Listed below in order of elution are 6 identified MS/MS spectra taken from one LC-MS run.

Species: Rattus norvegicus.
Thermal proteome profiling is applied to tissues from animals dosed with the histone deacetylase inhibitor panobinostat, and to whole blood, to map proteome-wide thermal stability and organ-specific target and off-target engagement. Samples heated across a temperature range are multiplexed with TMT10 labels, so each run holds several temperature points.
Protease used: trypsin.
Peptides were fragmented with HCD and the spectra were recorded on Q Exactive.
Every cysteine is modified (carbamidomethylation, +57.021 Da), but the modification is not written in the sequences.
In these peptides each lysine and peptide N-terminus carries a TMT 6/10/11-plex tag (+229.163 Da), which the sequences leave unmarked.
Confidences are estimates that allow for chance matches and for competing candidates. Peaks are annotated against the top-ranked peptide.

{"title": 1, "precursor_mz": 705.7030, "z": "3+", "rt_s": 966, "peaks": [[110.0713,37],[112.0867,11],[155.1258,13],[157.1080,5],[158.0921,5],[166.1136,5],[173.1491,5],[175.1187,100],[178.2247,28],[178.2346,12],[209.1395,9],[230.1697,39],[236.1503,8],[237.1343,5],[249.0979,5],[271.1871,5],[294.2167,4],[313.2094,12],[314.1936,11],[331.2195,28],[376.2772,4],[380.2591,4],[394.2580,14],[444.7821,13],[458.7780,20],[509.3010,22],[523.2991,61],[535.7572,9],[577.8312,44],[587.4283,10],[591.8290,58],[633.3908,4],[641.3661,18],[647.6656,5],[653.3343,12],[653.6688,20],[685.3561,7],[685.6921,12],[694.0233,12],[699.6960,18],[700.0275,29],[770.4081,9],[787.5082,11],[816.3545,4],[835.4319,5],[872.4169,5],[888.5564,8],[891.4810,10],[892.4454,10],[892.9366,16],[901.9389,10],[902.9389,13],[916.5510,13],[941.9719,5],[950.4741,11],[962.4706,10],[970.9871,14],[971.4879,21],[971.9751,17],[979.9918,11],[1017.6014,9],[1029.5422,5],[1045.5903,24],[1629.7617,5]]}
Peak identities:
| m/z | ion |
|---|---|
| 175.12 | y1 |
| 331.22 | y2 |
| 166.11 | y2²⁺ |
| 587.43 | b1 |
| 294.22 | b1²⁺ |
| 787.51 | b3 |
| 394.26 | b3²⁺ |
| 916.55 | b4 |
| 458.78 | b4²⁺ |
| 1045.59 | b5 |
| 523.30 | b5²⁺ |
| 591.83 | b6²⁺ |
| 641.37 | b7²⁺ |
| 770.41 | b9²⁺ |
| 892.45 | b11²⁺ |
| 157.11 | y1-H2O |
| 158.09 | y1-NH3 |
| 313.21 | y2-H2O |
| 314.19 | y2-NH3 |
| 816.35 | y6-NH3 |
| 888.56 | a4 |
| 1017.60 | a5 |
| 699.70 | precursor-NH3³⁺ |
| 209.14 | int(HV-CO) |
| 237.13 | int(HV) |
| 110.07 | imm. H |
| 112.09 | imm. R-NH3 |
| 230.17 | cleaved tag |
| 700.03 | precursor-NH3³⁺+i |
Putative IDs:
#1 KAEEEHVEEEDRR as its M+1 isotope	99%
Bond coverage: 9 of 12
Measured neutral mass: 2114.087 Da (M+1 peak)

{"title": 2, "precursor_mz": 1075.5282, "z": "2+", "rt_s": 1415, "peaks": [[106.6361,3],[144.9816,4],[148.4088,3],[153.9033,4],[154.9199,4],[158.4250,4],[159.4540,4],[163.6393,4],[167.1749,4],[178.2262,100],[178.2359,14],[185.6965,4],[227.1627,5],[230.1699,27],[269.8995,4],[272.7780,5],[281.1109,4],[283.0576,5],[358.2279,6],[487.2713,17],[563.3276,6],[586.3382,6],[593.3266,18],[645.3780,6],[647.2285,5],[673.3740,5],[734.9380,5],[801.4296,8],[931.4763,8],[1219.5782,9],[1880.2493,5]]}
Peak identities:
| m/z | ion |
|---|---|
| 593.33 | y3 |
| 1219.58 | y9 |
| 358.23 | b1 |
| 487.27 | b2 |
| 586.34 | b3 |
| 673.37 | b4 |
| 801.43 | b5 |
| 645.38 | a4 |
| 230.17 | cleaved tag |
Putative IDs:
#1 QEVSQEPPDTTDGCK as its M+1 isotope	99%
Bond coverage: 7 of 14
Measured neutral mass: 2149.042 Da (M+1 peak)

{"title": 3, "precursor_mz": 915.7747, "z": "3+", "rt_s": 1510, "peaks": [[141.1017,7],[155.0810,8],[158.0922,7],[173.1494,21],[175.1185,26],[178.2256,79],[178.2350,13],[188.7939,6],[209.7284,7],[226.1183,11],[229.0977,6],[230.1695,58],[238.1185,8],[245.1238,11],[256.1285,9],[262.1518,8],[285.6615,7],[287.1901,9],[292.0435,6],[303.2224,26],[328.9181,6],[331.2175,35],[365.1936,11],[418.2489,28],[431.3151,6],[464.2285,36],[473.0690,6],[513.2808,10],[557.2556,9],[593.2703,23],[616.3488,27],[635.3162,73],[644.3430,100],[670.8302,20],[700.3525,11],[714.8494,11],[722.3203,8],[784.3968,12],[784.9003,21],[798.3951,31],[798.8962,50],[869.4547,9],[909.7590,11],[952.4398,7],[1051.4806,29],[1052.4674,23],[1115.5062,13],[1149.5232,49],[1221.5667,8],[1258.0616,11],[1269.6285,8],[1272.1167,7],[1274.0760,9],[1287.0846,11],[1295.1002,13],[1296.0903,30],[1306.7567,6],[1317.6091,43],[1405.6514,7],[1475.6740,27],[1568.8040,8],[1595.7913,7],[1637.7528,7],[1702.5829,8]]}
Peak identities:
| m/z | ion |
|---|---|
| 175.12 | y1 |
| 262.15 | y2 |
| 464.23 | y4 |
| 593.27 | y5 |
| 722.32 | y6 |
| 1052.47 | y10 |
| 1149.52 | y11 |
| 1317.61 | y13 |
| 1475.67 | y15 |
| 1115.51 | y21²⁺ |
| 331.22 | b1 |
| 418.25 | b2 |
| 644.34 | b4 |
| 869.45 | b6 |
| 513.28 | b7²⁺ |
| 1269.63 | b9 |
| 635.32 | b9²⁺ |
| 670.83 | b10²⁺ |
| 1595.79 | b13 |
| 798.40 | b13²⁺ |
| 158.09 | y1-NH3 |
| 245.12 | y2-NH3 |
| 303.22 | a1 |
| 616.35 | a4 |
| 909.76 | precursor-NH3³⁺ |
| 155.08 | int(PG) |
| 226.12 | int(PQ) |
| 238.12 | int(ASP-H2O) |
| 256.13 | int(ASP) |
| 557.26 | int(PGTTAE) |
| 230.17 | cleaved tag |
| 798.90 | b13²⁺+i |
Putative IDs:
#1 TSPEPQREDASPAPGTTAEEAMSR as its M+1 isotope	99%
Bond coverage: 16 of 23
Measured neutral mass: 2744.302 Da (M+1 peak)

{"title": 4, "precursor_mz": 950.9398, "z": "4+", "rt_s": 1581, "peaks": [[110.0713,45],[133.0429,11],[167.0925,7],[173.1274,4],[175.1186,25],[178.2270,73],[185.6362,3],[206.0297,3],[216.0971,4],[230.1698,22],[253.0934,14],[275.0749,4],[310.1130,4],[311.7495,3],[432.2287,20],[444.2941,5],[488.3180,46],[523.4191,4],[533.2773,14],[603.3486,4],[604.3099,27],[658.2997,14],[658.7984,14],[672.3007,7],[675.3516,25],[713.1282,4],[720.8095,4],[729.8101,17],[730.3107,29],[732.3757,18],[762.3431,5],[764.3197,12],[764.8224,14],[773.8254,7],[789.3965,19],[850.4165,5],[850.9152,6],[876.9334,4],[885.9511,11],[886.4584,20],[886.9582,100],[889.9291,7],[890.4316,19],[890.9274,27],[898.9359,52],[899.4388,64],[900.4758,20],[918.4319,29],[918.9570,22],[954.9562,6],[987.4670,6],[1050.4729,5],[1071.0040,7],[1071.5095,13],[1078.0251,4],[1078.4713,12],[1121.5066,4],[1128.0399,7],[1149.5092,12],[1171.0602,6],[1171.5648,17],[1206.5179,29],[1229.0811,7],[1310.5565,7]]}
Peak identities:
| m/z | ion |
|---|---|
| 175.12 | y1 |
| 488.32 | y4 |
| 603.35 | y5 |
| 900.48 | y8 |
| 850.42 | y15²⁺ |
| 898.94 | y16²⁺ |
| 1071.00 | y19²⁺ |
| 1171.06 | y21²⁺ |
| 432.23 | b2 |
| 533.28 | b3 |
| 604.31 | b4 |
| 675.35 | b5 |
| 732.38 | b6 |
| 789.40 | b7 |
| 918.43 | b8 |
| 1078.47 | b9 |
| 1149.51 | b10 |
| 1206.52 | b11 |
| 672.30 | b12²⁺ |
| 729.81 | b13²⁺ |
| 1050.47 | b19²⁺ |
| 889.93 | y16-H2O²⁺ |
| 890.43 | y16-NH3²⁺ |
| 954.96 | y17-NH3²⁺ |
| 720.81 | b13-H2O²⁺ |
| 764.32 | b14-H2O²⁺ |
| 1121.51 | a10 |
| 216.10 | int(SQ) |
| 253.09 | int(HD) |
| 310.11 | int(GHD) |
| 110.07 | imm. H |
| 133.04 | imm. C(cam) |
| 230.17 | cleaved tag |
| 730.31 | b13²⁺+i |
| 764.82 | b14-H2O²⁺+i |
| 850.92 | y15²⁺+i |
| 890.93 | y16-NH3²⁺+i |
| 899.44 | y16²⁺+i |
| 1071.51 | y19²⁺+i |
| 1171.56 | y21²⁺+i |
Putative IDs:
#1 SDTAAGGECAGHDSLSQEPPGCSNQRPAEDLTVR as its M+2 isotope	98%
Bond coverage: 19 of 33
Measured neutral mass: 3799.730 Da (M+2 peak)

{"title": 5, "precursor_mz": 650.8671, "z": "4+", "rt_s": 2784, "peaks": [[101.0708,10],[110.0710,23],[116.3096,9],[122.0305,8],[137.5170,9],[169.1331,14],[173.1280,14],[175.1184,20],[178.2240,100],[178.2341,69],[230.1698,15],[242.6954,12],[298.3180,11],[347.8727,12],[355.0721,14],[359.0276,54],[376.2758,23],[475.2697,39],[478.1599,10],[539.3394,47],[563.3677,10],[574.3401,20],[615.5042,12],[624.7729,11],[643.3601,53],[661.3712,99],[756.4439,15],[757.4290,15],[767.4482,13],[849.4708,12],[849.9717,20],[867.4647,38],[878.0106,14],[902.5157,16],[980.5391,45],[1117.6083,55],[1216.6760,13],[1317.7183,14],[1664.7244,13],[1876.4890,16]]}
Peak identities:
| m/z | ion |
|---|---|
| 175.12 | y1 |
| 867.46 | y7 |
| 980.54 | y8 |
| 1117.61 | y9 |
| 1216.68 | y10 |
| 1317.72 | y11 |
| 757.43 | y13²⁺ |
| 849.47 | y15²⁺ |
| 475.27 | b3 |
| 574.34 | b4 |
| 661.37 | b5 |
| 902.52 | b7 |
| 643.36 | b5-H2O |
| 756.44 | b6-H2O |
| 101.07 | imm. Q |
| 110.07 | imm. H |
| 230.17 | cleaved tag |
| 849.97 | y15²⁺+i |
Putative IDs:
#1 GSTVSLQPSPVTVHIDHLVVER as its M+1 isotope	99%
Bond coverage: 11 of 21
Measured neutral mass: 2599.439 Da (M+1 peak)

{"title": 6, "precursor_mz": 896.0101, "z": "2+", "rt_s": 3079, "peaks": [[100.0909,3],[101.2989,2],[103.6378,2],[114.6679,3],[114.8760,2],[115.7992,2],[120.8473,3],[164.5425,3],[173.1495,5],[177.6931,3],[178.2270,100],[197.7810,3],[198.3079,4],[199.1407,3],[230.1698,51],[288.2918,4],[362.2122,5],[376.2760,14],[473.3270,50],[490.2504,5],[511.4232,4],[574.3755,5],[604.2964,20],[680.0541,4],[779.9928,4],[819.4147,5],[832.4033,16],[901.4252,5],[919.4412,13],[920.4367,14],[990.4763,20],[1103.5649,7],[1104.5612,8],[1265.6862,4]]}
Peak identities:
| m/z | ion |
|---|---|
| 376.28 | y1 |
| 473.33 | y2 |
| 574.38 | y3 |
| 490.25 | b2 |
| 604.30 | b3 |
| 832.40 | b5 |
| 919.44 | b6 |
| 990.48 | b7 |
| 1103.56 | b8 |
| 901.43 | b6-H2O |
| 230.17 | cleaved tag |
| 920.44 | b6+i |
| 1104.56 | b8+i |
Putative IDs:
#1 MENIDSAILTPK as its M+1 isotope	99%
Bond coverage: 9 of 11
Measured neutral mass: 1790.006 Da (M+1 peak)